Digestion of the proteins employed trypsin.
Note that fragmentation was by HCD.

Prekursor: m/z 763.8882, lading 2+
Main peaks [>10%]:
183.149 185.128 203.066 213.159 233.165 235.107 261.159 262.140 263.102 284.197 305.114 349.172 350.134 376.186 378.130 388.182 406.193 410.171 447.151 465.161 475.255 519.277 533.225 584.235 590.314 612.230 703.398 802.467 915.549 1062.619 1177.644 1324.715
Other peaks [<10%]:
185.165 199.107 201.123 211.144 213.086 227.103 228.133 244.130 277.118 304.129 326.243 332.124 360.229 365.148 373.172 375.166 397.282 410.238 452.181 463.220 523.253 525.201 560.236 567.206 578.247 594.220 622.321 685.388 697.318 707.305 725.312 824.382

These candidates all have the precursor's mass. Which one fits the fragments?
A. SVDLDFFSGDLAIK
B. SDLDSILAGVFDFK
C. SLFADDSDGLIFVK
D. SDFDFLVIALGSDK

Answer: D
The b and y ions that match come to 2 for A, 2 for B, 1 for C and 17 for D.

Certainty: near certain
Peak labels: y2 (262.14), y3 (349.17), y4 (406.19), y5 (519.28), y6 (590.31), y7 (703.40), y8 (802.47), y9 (915.55), y10 (1062.62), y11 (1177.64), y12 (1324.72), b2 (203.07), b3 (350.13), b4 (465.16), b5 (612.23), b6 (725.31), b7 (824.38), y2-H2O (244.13), y4-H2O (388.18), y7-H2O (685.39), b3-H2O (332.12), b4-H2O (447.15), b5-H2O (594.22), b6-H2O (707.31), a5 (584.24), a6 (697.32), internal IA (185.13), internal LV-CO (185.17), internal LV (213.16), internal FL-CO (233.17), internal DF-CO (235.11), internal FL (261.16), internal DF (263.10), internal VIA (284.20), internal LVI (326.24), internal FLV (360.23), internal LGSD (373.17), internal DFL (376.19), internal DFD (378.13), internal LVIA (397.28), internal FDF (410.17), internal DFLV (475.26), internal FDFL (523.25), internal DFDF (525.20)